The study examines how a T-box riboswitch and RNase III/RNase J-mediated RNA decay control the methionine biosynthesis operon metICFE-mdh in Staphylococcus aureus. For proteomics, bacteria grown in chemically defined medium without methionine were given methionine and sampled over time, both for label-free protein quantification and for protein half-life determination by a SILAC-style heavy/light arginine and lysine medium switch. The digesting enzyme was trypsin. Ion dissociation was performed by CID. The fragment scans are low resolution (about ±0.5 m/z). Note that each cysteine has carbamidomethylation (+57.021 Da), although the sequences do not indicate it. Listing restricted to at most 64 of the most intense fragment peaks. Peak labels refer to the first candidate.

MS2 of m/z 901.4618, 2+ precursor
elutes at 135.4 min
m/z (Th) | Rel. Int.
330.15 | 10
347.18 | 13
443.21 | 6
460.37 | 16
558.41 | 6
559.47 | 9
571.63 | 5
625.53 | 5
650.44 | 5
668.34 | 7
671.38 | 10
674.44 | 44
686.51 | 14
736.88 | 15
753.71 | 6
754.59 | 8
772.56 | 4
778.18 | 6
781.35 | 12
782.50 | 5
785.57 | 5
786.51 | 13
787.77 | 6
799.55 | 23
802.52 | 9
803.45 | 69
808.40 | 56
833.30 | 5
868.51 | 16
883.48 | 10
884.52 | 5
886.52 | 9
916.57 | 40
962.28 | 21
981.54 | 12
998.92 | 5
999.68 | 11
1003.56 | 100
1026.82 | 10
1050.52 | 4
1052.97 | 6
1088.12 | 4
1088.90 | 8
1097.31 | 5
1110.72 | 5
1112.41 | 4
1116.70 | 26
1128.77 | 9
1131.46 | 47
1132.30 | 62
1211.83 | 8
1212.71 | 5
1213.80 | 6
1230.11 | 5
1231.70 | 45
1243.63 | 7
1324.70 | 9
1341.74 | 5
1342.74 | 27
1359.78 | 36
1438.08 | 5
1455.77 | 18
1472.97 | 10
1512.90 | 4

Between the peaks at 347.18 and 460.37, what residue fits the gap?
The gap amounts to 113.19; the matching residue is leucine or isoleucine (L/I) at residue mass 113.08.

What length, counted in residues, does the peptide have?
Length: 16 residues.

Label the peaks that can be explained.
347.18 → y3+
460.37 → y4+
559.47 → y5+
674.44 → y6+
803.45 → y7+
916.57 → y8+
1003.56 → y9+
1116.70 → y10+
1231.70 → y11+
1359.78 → y12+
1472.97 → y13+
736.88 → y13++
686.51 → b6+
799.55 → b7+
886.52 → b8+
999.68 → b9+
1128.77 → b10+
1243.63 → b11+
1342.74 → b12+
1455.77 → b13+
1512.90 → b14+
786.51 → y7-NH3+
1213.80 → y11-H2O+
1341.74 → y12-H2O+
671.38 → y12-H2O++
668.34 → b6-H2O+
781.35 → b7-H2O+
868.51 → b8-H2O+
981.54 → b9-H2O+
1110.72 → b10-H2O+
1324.70 → b12-H2O+
330.15 → b3+ or y3-NH3+

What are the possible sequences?
SEIIQDLSLEDVLGDR
Estimated probability: 99%

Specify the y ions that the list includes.
y3, y4, y5, y6, y7, y8, y9, y10, y11, y12 and y13.

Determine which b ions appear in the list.
b6, b7, b8, b9, b10, b11, b12, b13 and b14.

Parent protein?
DNA topoisomerase 4 subunit A (parC, P0C1U9), residues 2 to 17; it is shared, with other genes numbering 2.